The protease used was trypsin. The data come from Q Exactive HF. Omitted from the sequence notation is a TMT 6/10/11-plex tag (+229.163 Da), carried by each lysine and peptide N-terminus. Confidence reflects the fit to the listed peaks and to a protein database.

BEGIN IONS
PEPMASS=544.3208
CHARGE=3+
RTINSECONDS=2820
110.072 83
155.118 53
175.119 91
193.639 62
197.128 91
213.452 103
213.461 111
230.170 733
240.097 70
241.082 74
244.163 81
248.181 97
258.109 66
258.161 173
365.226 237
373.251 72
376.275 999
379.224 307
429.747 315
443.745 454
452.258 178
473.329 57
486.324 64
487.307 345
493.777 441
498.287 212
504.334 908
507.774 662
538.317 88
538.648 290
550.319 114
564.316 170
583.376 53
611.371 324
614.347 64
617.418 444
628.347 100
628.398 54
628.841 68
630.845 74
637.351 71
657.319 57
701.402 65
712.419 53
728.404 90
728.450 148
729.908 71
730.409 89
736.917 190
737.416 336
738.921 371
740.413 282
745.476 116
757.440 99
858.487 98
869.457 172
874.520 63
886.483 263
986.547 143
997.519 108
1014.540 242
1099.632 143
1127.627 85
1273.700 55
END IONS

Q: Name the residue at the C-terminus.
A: Lysine [K].

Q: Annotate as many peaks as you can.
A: 376.275 (y1) | 504.334 (y2) | 617.418 (y3) | 745.476 (y4) | 874.520 (y5) | 193.639 (b1 2+) | 258.161 (b2 2+) | 628.398 (b3) | 757.440 (b4) | 379.224 (b4 2+) | 886.483 (b5) | 443.745 (b5 2+) | 1014.540 (b6) | 507.774 (b6 2+) | 1127.627 (b7) | 564.316 (b7 2+) | 628.347 (b8 2+) | 486.324 (y2-H2O) | 728.450 (y4-NH3) | 550.319 (y7-NH3 2+) | 614.347 (y8-H2O 2+) | 498.287 (b2-NH3) | 611.371 (b3-NH3) | 740.413 (b4-NH3) | 869.457 (b5-NH3) | 997.519 (b6-NH3) | 858.487 (a5) | 986.547 (a6) | 1099.632 (a7) | 538.317 (precursor-H2O 3+) | 538.648 (precursor-NH3 3+) | 240.097 (int EQ-H2O) | 258.109 (int EQ) | 230.170 (tag ion) | 628.841 (b8 2+ 13C)

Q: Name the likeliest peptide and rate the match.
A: RELEEQLQK
Reliability: 99%
Runners-up: none

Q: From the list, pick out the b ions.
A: b1, b2, b3, b4, b5, b6, b7 and b8.

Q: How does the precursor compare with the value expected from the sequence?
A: The theoretical m/z is 544.3225, which gives an error of -3.1 ppm.

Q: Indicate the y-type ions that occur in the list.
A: y1, y2, y3, y4 and y5.